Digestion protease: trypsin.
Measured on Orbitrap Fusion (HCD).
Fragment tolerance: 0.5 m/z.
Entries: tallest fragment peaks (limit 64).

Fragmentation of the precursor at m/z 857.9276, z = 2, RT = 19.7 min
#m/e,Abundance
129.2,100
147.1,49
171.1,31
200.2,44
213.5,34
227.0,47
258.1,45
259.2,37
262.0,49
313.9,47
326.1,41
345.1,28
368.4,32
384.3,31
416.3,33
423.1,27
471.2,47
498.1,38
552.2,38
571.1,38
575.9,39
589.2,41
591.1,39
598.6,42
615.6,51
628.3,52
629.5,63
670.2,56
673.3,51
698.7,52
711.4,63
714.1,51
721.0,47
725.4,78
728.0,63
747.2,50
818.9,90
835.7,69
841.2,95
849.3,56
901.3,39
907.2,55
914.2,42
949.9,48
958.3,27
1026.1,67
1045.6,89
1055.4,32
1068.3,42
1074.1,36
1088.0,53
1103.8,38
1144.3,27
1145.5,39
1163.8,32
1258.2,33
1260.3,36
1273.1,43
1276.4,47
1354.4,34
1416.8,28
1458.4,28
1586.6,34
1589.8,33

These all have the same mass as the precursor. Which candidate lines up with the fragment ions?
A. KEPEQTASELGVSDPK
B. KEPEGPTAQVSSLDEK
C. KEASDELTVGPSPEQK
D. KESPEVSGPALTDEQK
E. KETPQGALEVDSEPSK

Answer: D
The b and y ions that match come to 6 for A, 4 for B, 7 for C, 13 for D and 5 for E.

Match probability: 99%
Peaks accounted for: y1-H2O at 129.2, y10 at 1045.6, precursor-H2O^2 at 849.3, b6 at 670.2, y1 at 147.1, b2 at 258.1, y8 at 901.3, y15 at 1586.6, b3 at 345.1, y9 at 958.3, y11 at 1144.3